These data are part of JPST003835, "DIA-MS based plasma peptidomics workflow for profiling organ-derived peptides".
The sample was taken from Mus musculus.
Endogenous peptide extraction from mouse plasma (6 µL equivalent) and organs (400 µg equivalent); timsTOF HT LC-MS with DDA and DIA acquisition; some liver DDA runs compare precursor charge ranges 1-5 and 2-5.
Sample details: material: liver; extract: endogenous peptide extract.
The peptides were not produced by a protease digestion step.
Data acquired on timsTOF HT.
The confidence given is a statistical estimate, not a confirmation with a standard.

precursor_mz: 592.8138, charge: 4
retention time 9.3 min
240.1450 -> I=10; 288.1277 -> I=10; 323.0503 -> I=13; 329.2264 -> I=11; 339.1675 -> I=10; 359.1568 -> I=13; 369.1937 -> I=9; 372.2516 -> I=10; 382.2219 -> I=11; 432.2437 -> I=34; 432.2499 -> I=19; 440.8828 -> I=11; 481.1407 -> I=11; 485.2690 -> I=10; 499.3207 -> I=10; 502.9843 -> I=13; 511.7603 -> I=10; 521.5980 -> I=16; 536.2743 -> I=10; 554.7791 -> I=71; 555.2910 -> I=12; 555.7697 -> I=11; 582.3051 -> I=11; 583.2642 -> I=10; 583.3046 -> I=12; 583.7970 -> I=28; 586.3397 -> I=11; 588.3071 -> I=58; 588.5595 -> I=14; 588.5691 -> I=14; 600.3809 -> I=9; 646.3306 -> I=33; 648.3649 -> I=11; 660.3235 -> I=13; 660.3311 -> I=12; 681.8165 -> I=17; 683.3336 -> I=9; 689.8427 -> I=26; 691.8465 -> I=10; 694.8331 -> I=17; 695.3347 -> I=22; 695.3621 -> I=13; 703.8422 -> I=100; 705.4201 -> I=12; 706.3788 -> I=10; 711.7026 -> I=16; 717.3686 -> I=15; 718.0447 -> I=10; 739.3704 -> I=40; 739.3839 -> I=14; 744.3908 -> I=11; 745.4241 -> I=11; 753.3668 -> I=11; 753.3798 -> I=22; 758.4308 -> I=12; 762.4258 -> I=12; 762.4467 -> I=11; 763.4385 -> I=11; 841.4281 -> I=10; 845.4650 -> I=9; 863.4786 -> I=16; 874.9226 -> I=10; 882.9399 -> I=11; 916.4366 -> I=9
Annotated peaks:
y6+: 705.4201
y7+: 762.4258
y8+: 863.4786
y8++: 432.2437
y14++: 695.3621
b9++: 554.7791
b12++: 660.3235
b13++: 703.8422
b14++: 753.3798
b15+++: 536.2743
b17++: 882.9399
b20+++: 717.3686
y8-H2O+: 845.4650
b13-H2O++: 694.8331
b13-NH3++: 695.3347
precursor-H2O++++: 588.3071
precursor-NH3++++: 588.5595
int(EKKL): 499.3207
Call: RQEPNRTPEPGGSVTGTEKKLS [0.90]
Calculated mass: 2367.2142 Da
Error: +5.0 ppm
Backbone bonds with an ion: 9 of 21
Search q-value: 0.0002
Protein: Protein FAM210B, mitochondrial (Fam210b, Q9D8B6)
Residues: 61-82
Observed mass: 2367.226 Da